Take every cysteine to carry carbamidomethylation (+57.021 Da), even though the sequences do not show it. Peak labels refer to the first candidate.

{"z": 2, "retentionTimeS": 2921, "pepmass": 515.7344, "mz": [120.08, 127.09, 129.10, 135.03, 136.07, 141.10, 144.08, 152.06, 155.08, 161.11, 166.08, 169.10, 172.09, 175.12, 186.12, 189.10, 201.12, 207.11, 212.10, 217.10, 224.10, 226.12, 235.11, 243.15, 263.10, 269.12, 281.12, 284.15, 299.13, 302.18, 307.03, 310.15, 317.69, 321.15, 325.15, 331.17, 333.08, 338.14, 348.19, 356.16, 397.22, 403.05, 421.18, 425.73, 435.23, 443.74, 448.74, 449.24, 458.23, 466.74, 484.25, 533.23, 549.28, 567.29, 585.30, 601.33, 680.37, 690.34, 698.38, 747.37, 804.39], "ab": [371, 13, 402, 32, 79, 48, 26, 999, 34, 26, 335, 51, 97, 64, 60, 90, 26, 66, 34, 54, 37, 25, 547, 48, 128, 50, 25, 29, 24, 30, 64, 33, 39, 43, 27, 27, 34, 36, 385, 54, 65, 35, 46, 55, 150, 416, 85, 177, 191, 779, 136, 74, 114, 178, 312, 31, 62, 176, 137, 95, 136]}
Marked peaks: 120.08 imm F, 127.09 internal-GP-CO, 155.08 internal-GP, 169.10 b2-NH3, 186.12 b2, 212.10 internal-GGP, 226.12 b3-NH3, 235.11 y2-H3PO4, 243.15 b3, 269.12 internal-GGPG, 284.15 b7-H2O++, 299.13 internal-GPGS, 333.08 y2, 348.19 y3-H3PO4, 397.22 b5, 449.24 y4-H3PO4, 466.74 p-H3PO4++, 484.25 b6, 567.29 b7-H2O, 585.30 b7, 680.37 b8-H2O, 690.34 y7-H3PO4, 698.38 b8, 747.37 y8-H3PO4, 804.39 y9-H3PO4
Likeliest peptide: KGGPGSTLS[+79.9663]F
P(correct): 99%
PTMs: phosphorylation on S9 | Chemical formula: C42H68N11O17P | Calculated monoisotopic mass: 1029.4532 Da | Precursor error: +1.0 ppm | Matched intensity: 49% | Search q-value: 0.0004 | Protein: Telomerase RNA component interacting RNase (TRIR, Q9BQ61) | Residues: 106-115 | Species: Homo sapiens | Order not fixed by the main ion series: K1-G2, P4-G5, S9-F10

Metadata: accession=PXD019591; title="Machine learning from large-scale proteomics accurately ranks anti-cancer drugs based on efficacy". Sample: Homo sapiens. Protease for the digest: trypsin. Mass spectrometer used: Q Exactive Plus.